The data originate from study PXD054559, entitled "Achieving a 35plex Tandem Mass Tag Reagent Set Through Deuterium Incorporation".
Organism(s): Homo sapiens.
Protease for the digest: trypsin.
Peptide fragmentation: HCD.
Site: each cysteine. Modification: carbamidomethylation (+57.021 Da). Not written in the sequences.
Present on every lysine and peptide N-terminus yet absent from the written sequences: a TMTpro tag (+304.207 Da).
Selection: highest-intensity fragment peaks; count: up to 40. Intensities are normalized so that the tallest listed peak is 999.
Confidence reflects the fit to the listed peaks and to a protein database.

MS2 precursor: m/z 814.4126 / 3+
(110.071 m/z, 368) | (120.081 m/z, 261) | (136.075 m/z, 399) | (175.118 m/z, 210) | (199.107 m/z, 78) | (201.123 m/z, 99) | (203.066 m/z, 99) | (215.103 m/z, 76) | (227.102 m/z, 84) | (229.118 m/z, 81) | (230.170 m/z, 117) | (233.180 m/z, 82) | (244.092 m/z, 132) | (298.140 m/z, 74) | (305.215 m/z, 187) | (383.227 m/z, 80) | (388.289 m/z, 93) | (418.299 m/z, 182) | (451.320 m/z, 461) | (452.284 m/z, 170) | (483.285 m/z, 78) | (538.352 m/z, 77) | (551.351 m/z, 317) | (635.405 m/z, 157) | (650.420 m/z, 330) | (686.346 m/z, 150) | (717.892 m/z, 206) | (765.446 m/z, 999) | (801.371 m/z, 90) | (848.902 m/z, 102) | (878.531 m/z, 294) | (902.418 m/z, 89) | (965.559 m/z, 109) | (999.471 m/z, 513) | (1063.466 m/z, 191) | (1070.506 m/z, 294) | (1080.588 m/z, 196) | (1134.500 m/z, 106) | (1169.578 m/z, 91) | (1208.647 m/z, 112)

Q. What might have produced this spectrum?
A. FVVDLSDQVAPTDIEEGM(ox)R
Match confidence: 99%
Not ruled out: n/a

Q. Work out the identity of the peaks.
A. 175.118 -> y1, 1063.466 -> y9, 1134.500 -> y10, 452.284 -> b1, 551.351 -> b2, 650.420 -> b3, 765.446 -> b4, 878.531 -> b5, 965.559 -> b6, 1080.588 -> b7, 1208.647 -> b8, 686.346 -> y6-CH4SO, 801.371 -> y7-CH4SO, 902.418 -> y8-CH4SO, 999.471 -> y9-CH4SO, 1070.506 -> y10-CH4SO, 1169.578 -> y11-CH4SO, 199.107 -> internal PT, 201.123 -> internal LS, 203.066 -> internal SD, 215.103 -> internal VD, 229.118 -> internal DL, 244.092 -> internal DQ, 120.081 -> imm. F, 305.215 -> tag ion

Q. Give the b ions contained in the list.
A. b1, b2, b3, b4, b5, b6, b7 and b8.

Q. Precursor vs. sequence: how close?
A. The calculated m/z comes out at 814.4112, for an error of +1.8 ppm.

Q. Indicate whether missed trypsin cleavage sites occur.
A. No, none.

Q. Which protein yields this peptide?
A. 26S proteasome regulatory subunit 7 (PSMC2, P35998), residues 121 to 139.